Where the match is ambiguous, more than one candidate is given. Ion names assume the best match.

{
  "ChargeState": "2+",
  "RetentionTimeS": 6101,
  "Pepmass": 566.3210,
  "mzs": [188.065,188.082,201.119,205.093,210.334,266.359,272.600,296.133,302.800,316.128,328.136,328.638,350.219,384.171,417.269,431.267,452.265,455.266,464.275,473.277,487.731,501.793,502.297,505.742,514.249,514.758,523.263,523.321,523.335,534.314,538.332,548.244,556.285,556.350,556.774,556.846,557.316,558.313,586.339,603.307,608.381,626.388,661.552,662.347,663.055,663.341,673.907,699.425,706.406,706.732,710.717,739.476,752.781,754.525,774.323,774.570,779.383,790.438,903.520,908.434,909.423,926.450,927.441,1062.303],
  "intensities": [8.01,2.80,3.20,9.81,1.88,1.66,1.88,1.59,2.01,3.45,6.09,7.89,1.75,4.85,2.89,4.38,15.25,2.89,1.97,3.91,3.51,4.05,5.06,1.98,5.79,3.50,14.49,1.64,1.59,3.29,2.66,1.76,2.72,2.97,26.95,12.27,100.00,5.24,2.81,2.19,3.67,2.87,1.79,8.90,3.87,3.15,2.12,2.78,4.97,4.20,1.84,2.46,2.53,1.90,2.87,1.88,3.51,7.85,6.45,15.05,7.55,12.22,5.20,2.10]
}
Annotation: 662.347 = y5, 790.438 = y6, 903.520 = y7, 452.265 = y7^2, 501.793 = y8^2, 626.388 = b5, 739.476 = b6, 464.275 = b8^2, 608.381 = b5-H2O, 455.266 = b8-H2O^2, 557.316 = p-H2O^2, 502.297 = y8^2 isotope
Likeliest peptide: EVLKRLGMW (near certain)
Modifications: none
Monoisotopic mass: 1130.6270 Da
Precursor mass error: +0.4 ppm
Explained intensity: 40%
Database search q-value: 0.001
Taxon: Homo sapiens
Stretches of unproven order: G7-M8

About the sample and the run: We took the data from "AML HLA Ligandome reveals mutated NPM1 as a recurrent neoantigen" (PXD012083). Sample source (organism): Homo sapiens. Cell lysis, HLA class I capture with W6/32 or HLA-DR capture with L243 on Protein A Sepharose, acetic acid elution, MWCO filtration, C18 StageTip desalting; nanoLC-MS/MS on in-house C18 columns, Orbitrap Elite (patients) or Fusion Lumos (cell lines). Conditions of this sample: material: peripheral blood mononuclear cells; clinical group: acute myeloid leukemia; extract: HLA-bound peptides (immunoprecipitation). The peptides were measured without protease digestion. The technique used to fragment the peptides was CID.